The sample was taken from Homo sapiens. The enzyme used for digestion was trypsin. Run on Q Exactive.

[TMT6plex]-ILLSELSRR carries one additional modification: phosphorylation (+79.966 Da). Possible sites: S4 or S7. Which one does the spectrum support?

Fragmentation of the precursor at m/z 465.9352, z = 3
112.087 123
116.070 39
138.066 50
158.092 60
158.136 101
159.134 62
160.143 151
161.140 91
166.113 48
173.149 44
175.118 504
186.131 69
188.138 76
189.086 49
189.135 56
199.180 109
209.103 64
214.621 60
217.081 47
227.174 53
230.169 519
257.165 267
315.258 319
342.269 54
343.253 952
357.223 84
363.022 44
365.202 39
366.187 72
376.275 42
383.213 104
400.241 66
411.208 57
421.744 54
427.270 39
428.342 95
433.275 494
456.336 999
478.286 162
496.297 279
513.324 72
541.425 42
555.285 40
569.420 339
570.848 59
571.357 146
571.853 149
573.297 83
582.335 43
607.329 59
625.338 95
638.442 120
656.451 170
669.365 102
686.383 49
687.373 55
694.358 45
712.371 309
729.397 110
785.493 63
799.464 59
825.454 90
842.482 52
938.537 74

ion(s): b4 at 656.451 and b5 at 785.493 | fits: S7 | does not fit: S4. Assigned site S7: [TMT6plex]-ILLSELS[Phospho]RR.

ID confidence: very strong, 99%
Interpreted peaks:
- R-NH3 immonium, 112.087
- y1-NH3, 158.092
- y2²⁺, 166.113
- y1, 175.118
- int(SE-CO), 189.086
- int(LL-CO), 199.180
- int(SE), 217.081
- int(LL), 227.174
- tag ion, 230.169
- y4-H3PO4²⁺, 257.165
- a1, 315.258
- b1, 343.253
- y6-H3PO4²⁺, 365.202
- y3-H3PO4, 400.241
- y7-H3PO4²⁺, 421.744
- a2, 428.342
- precursor-H3PO4³⁺, 433.275
- b2, 456.336
- y8-H3PO4²⁺, 478.286
- y4-H3PO4, 513.324
- a3, 541.425
- b3, 569.420
- b4-H2O, 638.442
- b4, 656.451
- y6-H3PO4, 729.397
- b5, 785.493
- y7-H3PO4, 842.482